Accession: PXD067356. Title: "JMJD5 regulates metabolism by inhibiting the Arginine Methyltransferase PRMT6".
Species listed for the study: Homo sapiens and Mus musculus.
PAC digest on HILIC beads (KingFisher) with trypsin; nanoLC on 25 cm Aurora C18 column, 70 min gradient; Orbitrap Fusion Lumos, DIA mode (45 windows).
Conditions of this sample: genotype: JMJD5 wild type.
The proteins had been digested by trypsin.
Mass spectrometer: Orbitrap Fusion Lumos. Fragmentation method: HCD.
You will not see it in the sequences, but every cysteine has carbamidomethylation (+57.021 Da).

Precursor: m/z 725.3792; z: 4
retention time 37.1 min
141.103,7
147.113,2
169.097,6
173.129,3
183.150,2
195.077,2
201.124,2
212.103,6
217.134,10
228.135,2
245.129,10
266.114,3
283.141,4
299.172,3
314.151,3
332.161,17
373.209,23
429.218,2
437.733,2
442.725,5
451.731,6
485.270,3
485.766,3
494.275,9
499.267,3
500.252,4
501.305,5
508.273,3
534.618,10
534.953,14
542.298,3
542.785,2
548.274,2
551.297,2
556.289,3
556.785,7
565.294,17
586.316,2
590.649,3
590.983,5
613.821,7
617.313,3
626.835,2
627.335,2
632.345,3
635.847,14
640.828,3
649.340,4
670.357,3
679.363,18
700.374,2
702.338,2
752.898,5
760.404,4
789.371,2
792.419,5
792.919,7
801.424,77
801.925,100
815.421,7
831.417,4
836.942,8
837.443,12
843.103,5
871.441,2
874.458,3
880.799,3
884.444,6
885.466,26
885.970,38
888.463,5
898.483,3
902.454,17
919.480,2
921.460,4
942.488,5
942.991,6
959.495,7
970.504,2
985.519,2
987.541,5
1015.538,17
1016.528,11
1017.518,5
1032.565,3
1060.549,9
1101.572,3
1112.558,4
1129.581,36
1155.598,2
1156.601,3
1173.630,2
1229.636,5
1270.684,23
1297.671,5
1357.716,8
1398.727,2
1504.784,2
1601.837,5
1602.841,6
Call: LGQMRTQSLNPAPFSPLTAQQMKPEK (prob. 0.99)
PTMs: none
Molecular formula: C126H208N36O38S2
Mass error: -0.5 ppm
Matched intensity: 88%
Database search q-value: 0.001
Protein match: Afadin (AFDN, P55196)
Protein positions: 1441-1466
Measured neutral mass: 2897.488 Da
Stretches of unproven order: L1-Q3, M4-R5, T6-Q7, P24-E25
Assigned peaks: 141.103 internal-PA-CO, 147.113 y1, 169.097 internal-PA, 173.129 internal-SL-CO, 201.124 internal-SL, 212.103 internal-NP, 217.134 internal-PF-CO, 228.135 internal-LN, 245.129 internal-PF, 283.141 internal-NPA, 299.172 b3, 314.151 internal-PFS-H2O, 332.161 internal-PFS, 373.209 y3, 429.218 internal-PFSP, 442.725 b8-H2O++, 451.731 b8++, 499.267 b9-H2O++, 500.252 internal-PAPFS, 501.305 y4, 508.273 b9++, 534.618 y14+++, 534.953 y14+++ M+1, 542.298 internal-PFSPL, 556.289 b10-H2O++, 556.785 b10-NH3++, 565.294 b10++, 586.316 b5, 590.649 y16+++, 590.983 y16+++ M+1, 613.821 b11++, 627.335 y11-NH3++, 632.345 y5, 635.847 y11++, 640.828 b12-NH3++, 649.340 b12++, 670.357 y12-H2O++, 679.363 y12++, 752.898 y13++, 760.404 y6, 792.419 y14-H2O++, 792.919 y14-H2O++ M+1, 801.424 y14++, 801.925 y14++ M+1, 815.421 b7, 836.942 y15++, 837.443 y15++ M+1, 871.441 y7-NH3, 874.458 a8, 884.444 b8-H2O, 885.466 y16++, 885.970 y16++ M+1, 888.463 y7, 902.454 b8, 942.488 y17++, 942.991 y17++ M+1, 959.495 y8, 970.504 b18++, 987.541 a9, 1015.538 b9, 1060.549 y9, 1112.558 b10-NH3, 1129.581 b10, 1156.601 y10-NH3, 1173.630 y10, 1270.684 y11, 1297.671 b12, 1357.716 y12, 1504.784 y13, 1601.837 y14, 1602.841 y14 M+1